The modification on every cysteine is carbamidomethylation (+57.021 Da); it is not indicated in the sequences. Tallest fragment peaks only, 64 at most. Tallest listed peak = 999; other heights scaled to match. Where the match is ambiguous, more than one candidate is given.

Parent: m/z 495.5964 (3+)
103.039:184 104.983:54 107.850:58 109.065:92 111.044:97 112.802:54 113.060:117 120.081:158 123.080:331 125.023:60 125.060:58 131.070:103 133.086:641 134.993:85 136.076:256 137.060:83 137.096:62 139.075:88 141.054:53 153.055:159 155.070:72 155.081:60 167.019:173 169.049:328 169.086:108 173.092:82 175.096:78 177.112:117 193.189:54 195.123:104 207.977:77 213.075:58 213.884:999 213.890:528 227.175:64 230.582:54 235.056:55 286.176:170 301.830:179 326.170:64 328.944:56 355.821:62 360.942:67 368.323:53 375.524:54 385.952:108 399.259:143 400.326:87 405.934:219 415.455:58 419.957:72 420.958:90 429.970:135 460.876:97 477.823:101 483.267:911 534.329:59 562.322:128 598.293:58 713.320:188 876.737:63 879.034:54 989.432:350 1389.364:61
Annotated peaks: 483.267 y4, 136.076 imm(Y), 713.320 y6, 286.176 b3, 399.259 b4, 562.322 b5, 173.092 b2, 326.170 internal PLD, 155.081 b2-H2O, 534.329 a5, 598.293 y5
First choice: TALLYPLDDPNPR, probability 0.99
Modified residues: none
Elemental formula: C67H105N17O21
Precursor error: +0.2 ppm
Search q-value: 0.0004
Protein match: Sll1734 protein (sll1734, P73393)
Precursor neutral mass: 1483.767 Da

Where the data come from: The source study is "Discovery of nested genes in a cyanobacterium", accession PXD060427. Species: Synechocystis sp. PCC 6803. Experimental condition: strain: PCC 6803; material: cells; genotype: wild type with plasmid pVZ322S expressing Chr1_116115-3xFLAG; treatment: bait: Chr1_116115-3xFLAG; time: 24 h after rhamnose induction; medium: CD medium (high-density cultivation); extract: anti-FLAG co-immunoprecipitation eluate. Digestion enzyme: trypsin. What were the spectra measured on? Q Exactive HF. Where isotope peaks gave a fragment's charge, it was converted to its singly charged m/z.